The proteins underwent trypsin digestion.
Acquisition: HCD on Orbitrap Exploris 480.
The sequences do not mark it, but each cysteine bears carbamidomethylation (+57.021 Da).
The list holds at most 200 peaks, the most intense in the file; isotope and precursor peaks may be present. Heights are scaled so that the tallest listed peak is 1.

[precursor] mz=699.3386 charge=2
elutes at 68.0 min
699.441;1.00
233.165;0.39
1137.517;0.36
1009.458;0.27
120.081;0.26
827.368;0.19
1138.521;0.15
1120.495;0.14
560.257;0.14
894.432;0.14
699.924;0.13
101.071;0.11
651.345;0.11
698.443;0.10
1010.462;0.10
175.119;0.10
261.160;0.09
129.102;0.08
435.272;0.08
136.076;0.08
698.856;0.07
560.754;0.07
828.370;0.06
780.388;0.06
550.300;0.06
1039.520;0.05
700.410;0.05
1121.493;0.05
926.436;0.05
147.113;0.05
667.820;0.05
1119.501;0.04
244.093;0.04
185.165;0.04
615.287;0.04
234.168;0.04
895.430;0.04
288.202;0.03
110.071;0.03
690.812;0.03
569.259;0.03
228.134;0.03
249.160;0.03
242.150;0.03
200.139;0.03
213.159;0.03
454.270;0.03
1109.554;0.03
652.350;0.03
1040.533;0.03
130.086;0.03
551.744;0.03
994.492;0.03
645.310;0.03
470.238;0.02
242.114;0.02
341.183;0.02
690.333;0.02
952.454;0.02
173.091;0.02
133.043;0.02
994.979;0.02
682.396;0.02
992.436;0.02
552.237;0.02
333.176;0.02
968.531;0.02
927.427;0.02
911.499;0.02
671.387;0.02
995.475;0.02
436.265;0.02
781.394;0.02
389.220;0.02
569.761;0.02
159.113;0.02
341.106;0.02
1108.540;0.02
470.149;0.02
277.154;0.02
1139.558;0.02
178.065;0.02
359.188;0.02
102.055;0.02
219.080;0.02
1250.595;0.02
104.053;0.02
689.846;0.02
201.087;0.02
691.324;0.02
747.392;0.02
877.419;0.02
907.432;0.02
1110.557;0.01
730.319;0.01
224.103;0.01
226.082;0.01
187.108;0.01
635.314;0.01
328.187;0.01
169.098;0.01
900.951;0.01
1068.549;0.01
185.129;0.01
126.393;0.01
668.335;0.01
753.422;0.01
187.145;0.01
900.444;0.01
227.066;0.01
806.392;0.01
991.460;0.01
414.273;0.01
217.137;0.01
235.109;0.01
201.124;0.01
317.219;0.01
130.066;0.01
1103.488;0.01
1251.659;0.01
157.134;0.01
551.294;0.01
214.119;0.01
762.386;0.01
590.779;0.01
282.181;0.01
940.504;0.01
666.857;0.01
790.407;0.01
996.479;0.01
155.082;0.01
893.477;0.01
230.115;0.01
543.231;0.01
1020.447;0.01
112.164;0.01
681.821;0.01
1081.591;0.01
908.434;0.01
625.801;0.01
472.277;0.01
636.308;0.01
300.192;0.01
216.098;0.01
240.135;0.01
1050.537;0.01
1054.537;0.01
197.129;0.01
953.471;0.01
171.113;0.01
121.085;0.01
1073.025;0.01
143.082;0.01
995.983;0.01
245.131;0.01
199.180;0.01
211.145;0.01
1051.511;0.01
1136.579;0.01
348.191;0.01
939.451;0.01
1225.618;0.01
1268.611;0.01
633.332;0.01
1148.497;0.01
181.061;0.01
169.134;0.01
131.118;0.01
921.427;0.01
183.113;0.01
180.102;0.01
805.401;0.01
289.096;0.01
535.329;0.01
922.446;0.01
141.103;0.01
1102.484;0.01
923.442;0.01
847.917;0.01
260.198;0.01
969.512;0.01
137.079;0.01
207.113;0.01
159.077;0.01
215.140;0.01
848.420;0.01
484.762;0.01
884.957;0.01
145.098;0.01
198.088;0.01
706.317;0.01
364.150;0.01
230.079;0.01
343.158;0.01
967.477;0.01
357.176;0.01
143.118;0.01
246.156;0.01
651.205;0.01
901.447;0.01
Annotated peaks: 175.119 [y1], 288.202 [y2], 435.272 [y3], 550.300 [y4], 651.345 [y5], 780.388 [y6], 894.432 [y7], 1009.458 [y8], 1137.517 [y9], 569.259 [y9^2], 1250.595 [y10], 625.801 [y10^2], 261.160 [b2], 389.220 [b3], 633.332 [y5-H2O], 762.386 [y6-H2O], 992.436 [y8-NH3], 1119.501 [y9-H2O], 1120.495 [y9-NH3], 560.257 [y9-H2O^2], 233.165 [a2], 690.333 [precursor-H2O^2], 216.098 [internal-QD-CO], 230.079 [internal-DN], 242.150 [internal-IQ], 244.093 [internal-QD], 357.176 [internal-IQD], 364.150 [internal-TDF], 101.071 [imm. Q], 102.055 [imm. E], 120.081 [imm. F], 121.085 [imm. F 13C], 234.168 [a2 13C], 560.754 [y9-H2O^2 13C], 569.761 [y9^2 13C], 652.350 [y5 13C], 781.394 [y6 13C], 895.430 [y7 13C], 1010.462 [y8 13C], 1121.493 [y9-NH3 13C], 1138.521 [y9 13C]
Peptide: FIQDNETDFIR [very high, 99%]
Modified residues: none
Precursor mass error: +0.3 ppm
Share of listed intensity explained: 44%
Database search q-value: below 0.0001
Probably co-isolated: ATSVLVPDGYGYR, 2+, precursor 699.36. Ions: 173.091 [b2], 472.277 [b5], 615.287 [y5], 730.319 [y6], 827.368 [y7], 926.436 [y8], 1039.520 [y9], 1225.618 [y11]